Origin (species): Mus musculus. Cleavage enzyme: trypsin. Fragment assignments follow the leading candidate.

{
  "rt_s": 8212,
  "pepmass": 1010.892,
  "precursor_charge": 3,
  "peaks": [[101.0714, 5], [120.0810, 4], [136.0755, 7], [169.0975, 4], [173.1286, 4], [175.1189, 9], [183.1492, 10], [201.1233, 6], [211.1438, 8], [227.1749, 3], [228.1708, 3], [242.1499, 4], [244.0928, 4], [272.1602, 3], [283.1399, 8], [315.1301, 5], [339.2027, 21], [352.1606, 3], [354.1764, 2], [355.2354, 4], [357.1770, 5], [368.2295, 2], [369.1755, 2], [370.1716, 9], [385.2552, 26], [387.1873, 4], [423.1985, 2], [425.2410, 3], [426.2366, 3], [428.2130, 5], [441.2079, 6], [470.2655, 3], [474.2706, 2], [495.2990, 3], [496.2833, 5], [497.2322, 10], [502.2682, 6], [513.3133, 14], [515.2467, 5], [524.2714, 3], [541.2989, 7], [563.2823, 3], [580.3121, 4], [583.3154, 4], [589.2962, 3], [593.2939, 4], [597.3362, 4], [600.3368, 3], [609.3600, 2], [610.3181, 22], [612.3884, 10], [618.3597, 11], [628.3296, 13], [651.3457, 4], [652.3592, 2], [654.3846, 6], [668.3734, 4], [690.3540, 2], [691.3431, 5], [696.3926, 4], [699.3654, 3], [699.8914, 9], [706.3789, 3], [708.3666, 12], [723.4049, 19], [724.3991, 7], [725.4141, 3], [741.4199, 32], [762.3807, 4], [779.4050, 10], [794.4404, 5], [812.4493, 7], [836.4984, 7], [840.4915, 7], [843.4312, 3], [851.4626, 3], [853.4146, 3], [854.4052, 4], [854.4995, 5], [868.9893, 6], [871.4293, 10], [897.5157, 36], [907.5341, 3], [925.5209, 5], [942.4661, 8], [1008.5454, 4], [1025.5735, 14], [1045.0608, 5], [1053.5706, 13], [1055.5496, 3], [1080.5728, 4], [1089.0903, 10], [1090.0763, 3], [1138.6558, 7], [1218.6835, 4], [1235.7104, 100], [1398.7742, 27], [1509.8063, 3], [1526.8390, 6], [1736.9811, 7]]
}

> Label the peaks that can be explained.
175.1189 [y1] | 385.2552 [y3] | 513.3133 [y4] | 612.3884 [y5] | 840.4915 [y7] | 897.5157 [y8] | 1025.5735 [y9] | 1138.6558 [y10] | 1235.7104 [y11] | 618.3597 [y11++] | 1398.7742 [y12] | 699.8914 [y12++] | 1526.8390 [y13] | 1736.9811 [y15] | 868.9893 [y15++] | 1053.5706 [y19++] | 1089.0903 [y20++] | 201.1233 [b2] | 272.1602 [b3] | 387.1873 [b4] | 515.2467 [b5] | 628.3296 [b6] | 741.4199 [b7] | 854.4995 [b8] | 368.2295 [y3-NH3] | 496.2833 [y4-NH3] | 1008.5454 [y9-NH3] | 1218.6835 [y11-NH3] | 1509.8063 [y13-NH3] | 1045.0608 [y19-NH3++] | 1080.5728 [y20-NH3++] | 369.1755 [b4-H2O] | 497.2322 [b5-H2O] | 610.3181 [b6-H2O] | 723.4049 [b7-H2O] | 173.1286 [a2] | 600.3368 [a6] | 169.0975 [int AP] | 183.1492 [int PL-CO] | 211.1438 [int PL] | 227.1749 [int LL] | 242.1499 [int QL] | 244.0928 [int DQ] | 283.1399 [int PAN] | 315.1301 [int ADQ] | 339.2027 [int PLQ] | 354.1764 [int APAN] | 355.2354 [int QLL] | 357.1770 [int DQL] | 370.1716 [int PANS] | 426.2366 [int SPLQ] | 428.2130 [int LADQ] | 502.2682 [int PLQY] | 580.3121 [int PANSPL] | 101.0714 [imm. Q] | 136.0755 [imm. Y]

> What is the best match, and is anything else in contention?
SLADQLLIAPANSPLQYPLQGVEVQPLR [confident, 99%]

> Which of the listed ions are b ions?
b2, b3, b4, b5, b6, b7 and b8.

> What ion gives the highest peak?
That peak, m/z 1235.7104, is y11: the last 11 residues (PLQGVEVQPLR), charge 1+.

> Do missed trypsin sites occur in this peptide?
No missed cleavages.

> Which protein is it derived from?
Beta-1,4 N-acetylgalactosaminyltransferase 1 (B4galnt1, Q09200), residues 131 to 158.